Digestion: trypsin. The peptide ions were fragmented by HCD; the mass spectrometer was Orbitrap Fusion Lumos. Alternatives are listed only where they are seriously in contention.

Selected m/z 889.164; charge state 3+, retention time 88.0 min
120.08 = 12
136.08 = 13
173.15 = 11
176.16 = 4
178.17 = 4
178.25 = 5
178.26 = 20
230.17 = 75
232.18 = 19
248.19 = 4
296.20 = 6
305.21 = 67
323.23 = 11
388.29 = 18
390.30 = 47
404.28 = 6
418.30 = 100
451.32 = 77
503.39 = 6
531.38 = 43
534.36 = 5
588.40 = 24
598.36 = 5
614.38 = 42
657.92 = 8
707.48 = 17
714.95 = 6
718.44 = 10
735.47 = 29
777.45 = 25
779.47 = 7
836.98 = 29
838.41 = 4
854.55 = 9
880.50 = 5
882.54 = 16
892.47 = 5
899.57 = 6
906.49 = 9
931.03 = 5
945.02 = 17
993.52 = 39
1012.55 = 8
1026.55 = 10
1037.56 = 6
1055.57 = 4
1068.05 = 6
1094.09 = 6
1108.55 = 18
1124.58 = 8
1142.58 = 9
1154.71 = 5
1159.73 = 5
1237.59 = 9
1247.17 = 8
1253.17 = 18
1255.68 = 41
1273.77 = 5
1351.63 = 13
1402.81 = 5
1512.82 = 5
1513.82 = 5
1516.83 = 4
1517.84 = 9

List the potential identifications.
- (tmtpro)-LLGFFK(tmtpro)NEDSEYYK(tmtpro) [firm, 99%]

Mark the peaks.
451.32: y1, 614.38: y2, 777.45: y3, 906.49: y4, 993.52: y5, 1108.55: y6, 1237.59: y7, 1351.63: y8, 892.47: y9++, 1068.05: y12++, 1124.58: y13++, 418.30: b1, 531.38: b2, 588.40: b3, 735.47: b4, 882.54: b5, 657.92: b6++, 714.95: b7++, 779.47: b8++, 836.98: b9++, 880.50: b10++, 945.02: b11++, 1026.55: b12++, 390.30: a1, 503.39: a2, 707.48: a4, 854.55: a5, 120.08: F immonium, 136.08: Y immonium, 305.21: cleaved tag

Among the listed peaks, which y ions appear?
y1, y2, y3, y4, y5, y6, y7, y8, y9, y12 and y13.

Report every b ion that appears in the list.
b1, b2, b3, b4, b5, b6, b7, b8, b9, b10, b11 and b12.